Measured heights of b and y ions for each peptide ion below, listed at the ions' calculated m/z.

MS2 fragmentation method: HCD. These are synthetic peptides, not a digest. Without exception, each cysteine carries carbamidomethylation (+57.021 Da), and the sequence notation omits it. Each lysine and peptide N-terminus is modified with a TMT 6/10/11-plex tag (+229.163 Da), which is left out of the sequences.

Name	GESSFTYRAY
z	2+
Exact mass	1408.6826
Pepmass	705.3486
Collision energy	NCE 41
   mass/charge      INTENSITY          label
--------------------------------------------
       182.081            200             y1
       253.118             80             y2
       287.192            180             b1
       409.219            130             y3
       416.234            260             b2
       503.266            250             b3
       572.283            370             y4
       579.293            110          b8^2+
       590.298            999             b4
       673.330            100             y5
       737.367            699             b5
       820.399            390             y6
       838.414            549             b6
       907.431             80             y7
       994.463            290             y8
      1001.478            170             b7
      1123.505             60             y9
END

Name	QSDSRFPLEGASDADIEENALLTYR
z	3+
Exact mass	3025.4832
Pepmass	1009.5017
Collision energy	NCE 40
   mass/charge      INTENSITY          label
--------------------------------------------
       120.081            190          Imm-F
       175.119            410             y1
       338.182            130             y2
       358.229            270             b1
       402.214            290          b5^2+
       439.230            140             y3
       445.261             90             b2
       475.748             30          b6^2+
       524.275             70          b7^2+
       552.314            130             y4
       560.288            879             b3
       580.817             70          b8^2+
       645.338            220          b9^2+
       647.320             90             b4
       665.398            110             y5
       673.849            120         b10^2+
       709.367            100         b11^2+
       736.435            140             y6
       752.883             80         b12^2+
       803.421             60             b5
       810.397            539         b13^2+
       845.915             80         b14^2+
       850.478            320             y7
       903.429            999         b15^2+
       950.489             30             b6
       959.971            130         b16^2+
       979.521            270             y8
       990.481             20         y18^2+
      1024.492            210         b17^2+
      1089.013            120         b18^2+
      1108.563            300             y9
      1146.035            120         b19^2+
      1181.553             60         b20^2+
      1221.647            539            y10
      1234.109            210         y22^2+
      1289.669             40             b9
      1336.674            140            y11
      1407.711            320            y12
      1504.759             20            b12
      1522.738             50            y13
      1609.770             60            y14
      1619.786             30            b13
      1737.829             70            y16
END

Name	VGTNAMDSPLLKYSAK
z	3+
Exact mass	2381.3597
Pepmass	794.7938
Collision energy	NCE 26
   mass/charge      INTENSITY          label
--------------------------------------------
       329.239            130             b1
       376.276            180             y1
       386.260             40             b2
       447.313             40             y2
       487.308             30             b3
       527.837             90          y5^2+
       534.345             90             y3
       584.379             60          y6^2+
       672.388             40             b5
       689.447            110          y8^2+
       697.408            150             y4
       732.963            999          y9^2+
       790.477             50         y10^2+
       843.487            240         b12^2+
       855.997             60         y11^2+
       891.515             60         y12^2+
       918.455            470             b7
       925.018            110         b13^2+
       948.537             50         y13^2+
       968.534             70         b14^2+
       999.061             60         y14^2+
      1004.053            130         b15^2+
      1005.487             70             b8
      1027.571            240         y15^2+
      1054.666             40             y5
      1215.624             50            b10
END

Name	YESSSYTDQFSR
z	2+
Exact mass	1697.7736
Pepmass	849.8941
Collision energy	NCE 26
   mass/charge      INTENSITY          label
--------------------------------------------
       175.119            140             y1
       262.151             30             y2
       393.234            190             b1
       409.219             50             y3
       522.276            260             b2
       537.278            999             y4
       609.308             90             b3
       652.305             40             y5
       696.340             50             b4
       753.353             50             y6
       783.372             90             b5
       916.416             50             y7
       946.436            110             b6
      1003.448             60             y8
      1047.483             80             b7
      1090.480             90             y9
      1162.510            879             b8
      1177.512            250            y10
      1290.569            130             b9
      1306.555            200            y11
      1437.637             60            b10
      1524.669             90            b11
END

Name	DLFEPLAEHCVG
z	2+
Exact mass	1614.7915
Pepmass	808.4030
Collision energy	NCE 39
   mass/charge      INTENSITY          label
--------------------------------------------
       335.138             60             y3
       345.197            330             b1
       458.281            300             b2
       472.197             80             y4
       605.350            360             b3
       641.337             60          b9^2+
       721.353             20         b10^2+
       734.392            999             b4
       831.445            140             b5
       882.414             10             y8
       944.529            220             b6
      1015.566            190             b7
      1144.609            220             b8
END

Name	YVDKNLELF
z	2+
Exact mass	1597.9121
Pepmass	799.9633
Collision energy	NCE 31
   mass/charge      INTENSITY          label
--------------------------------------------
       166.086             30             y1
       279.170             30             y2
       393.234            100             b1
       482.797             40          b4^2+
       492.302             60             b2
       539.818            150          b5^2+
       596.361            180          b6^2+
       607.329            260             b3
       660.882            999          b7^2+
       717.424            639          b8^2+
       992.598            190             y6
      1078.630             20             b5
      1107.625             70             y7
      1191.714             20             b6
      1206.693             90             y8
      1320.756             40             b7
END

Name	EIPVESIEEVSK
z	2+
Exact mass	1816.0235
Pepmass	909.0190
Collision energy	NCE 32
   mass/charge      INTENSITY          label
--------------------------------------------
       359.213            849             b1
       376.276            150             y1
       463.308            275             y2
       472.297            999             b2
       562.376            150             y3
       569.350             50             b3
       668.418            100             b4
       673.374             50         y10^2+
       691.419            150             y4
       729.916             25         y11^2+
       797.461            125             b5
       820.461            150             y5
       884.493             75             b6
       933.545             50             y6
       997.577             50             b7
      1020.577            175             y7
      1126.619             50             b8
      1149.620            100             y8
      1248.688             25             y9
      1255.662            100             b9
      1345.741            674            y10
      1354.730             50            b10
      1458.825             75            y11
END

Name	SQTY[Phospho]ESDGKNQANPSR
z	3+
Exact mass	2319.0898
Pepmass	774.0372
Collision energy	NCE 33
   mass/charge      INTENSITY          label
--------------------------------------------
       175.119            170             y1
       317.202             60             b1
       359.204            140             y3
       445.261             60             b2
       473.247             60             y4
       544.284             30             y5
       546.308             30             b3
       572.325             30          y8^2+
       600.836            999          y9^2+
       658.349             50         y10^2+
       672.342             30             y6
       701.865            130         y11^2+
       767.863             50          b9^2+
       786.385             60             y7
       824.885             30         b10^2+
       887.902             30         y13^2+
       888.914             50         b11^2+
       918.381             60             b5
       924.432             80         b12^2+
       938.425             60         y14^2+
       981.454            230         b13^2+
      1073.496             80         b15^2+
      1120.440            260             b7
END

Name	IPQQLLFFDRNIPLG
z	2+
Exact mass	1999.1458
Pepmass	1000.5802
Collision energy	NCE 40
   mass/charge      INTENSITY          label
--------------------------------------------
       189.123             50             y2
       286.176            240             y3
       343.254            999             b1
       399.260             20             y4
       440.307             30             b2
       568.366             80             b3
       669.404            589             y6
       696.424            140             b4
       744.432             20         b10^2+
       784.431             50             y7
       801.454             20         b11^2+
       809.508            110             b5
       922.592             60             b6
       931.500             70             y8
      1069.661             40             b7
      1078.568            110             y9
      1191.652            100            y10
      1216.729             10             b8
      1304.736             70            y11
      1331.756             20             b9
      1432.795             30            y12
      1560.853             10            y13
      1657.906            150            y14
END

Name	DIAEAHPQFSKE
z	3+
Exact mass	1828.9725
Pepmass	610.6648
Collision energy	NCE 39
   mass/charge      INTENSITY          label
--------------------------------------------
       148.060             20             y1
       345.197            310             b1
       433.732            110          b6^2+
       434.242             50          y5^2+
       458.281            230             b2
       482.258             20          b7^2+
       482.769            120          y6^2+
       505.318            150             y2
       529.318            330             b3
       546.288             60          b8^2+
       551.298             10          y7^2+
       592.350            370             y3
       658.361            999             b4
       729.398            849             b5
       739.419            559             y4
       866.457            110             b6
       867.477            170             y5
       964.530            270             y6
END

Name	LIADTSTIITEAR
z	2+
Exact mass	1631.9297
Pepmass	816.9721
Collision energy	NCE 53
   mass/charge      INTENSITY          label
--------------------------------------------
       175.119            719             y1
       246.156            619             y2
       343.254            999             b1
       375.199             40             y3
       456.338            400             b2
       527.375            180             b3
       589.330             30             y5
       642.402            450             b4
       702.414             20             y6
       743.450             90             b5
       830.482             80             b6
       890.494             10             y8
       931.530             20             b7
       991.542             20             y9
END

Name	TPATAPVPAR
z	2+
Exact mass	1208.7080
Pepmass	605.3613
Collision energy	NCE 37
   mass/charge      INTENSITY          label
--------------------------------------------
       175.119            320             y1
       331.218            599             b1
       343.209            100             y3
       440.256             20          y9^2+
       499.308             40             b3
       539.330            150             y5
       600.355             70             b4
       610.367             70             y6
       671.393            240             b5
       711.415             80             y7
       768.445             50             b6
       782.452             60             y8
       867.514            190             b7
       879.505            999             y9
      1035.604             50             b9
END

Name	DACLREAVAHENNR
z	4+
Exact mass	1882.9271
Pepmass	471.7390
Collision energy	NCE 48
   mass/charge      INTENSITY          label
--------------------------------------------
       175.119            799             y1
       289.162            160             y2
       335.157            190          y5^2+
       345.197            619             b1
       370.675             40          y6^2+
       403.205            699             y3
       416.234            370             b2
       423.229            719          b5^2+
       487.750            809          b6^2+
       523.269            909          b7^2+
       532.247            999             y4
       572.803            559          b8^2+
       576.265            649             b3
       608.321            190          b9^2+
       669.306            170             y5
       689.349            190             b4
       740.343            130             y6
       839.412             20             y7
       845.450             20             b5
      1045.530             40             b7
END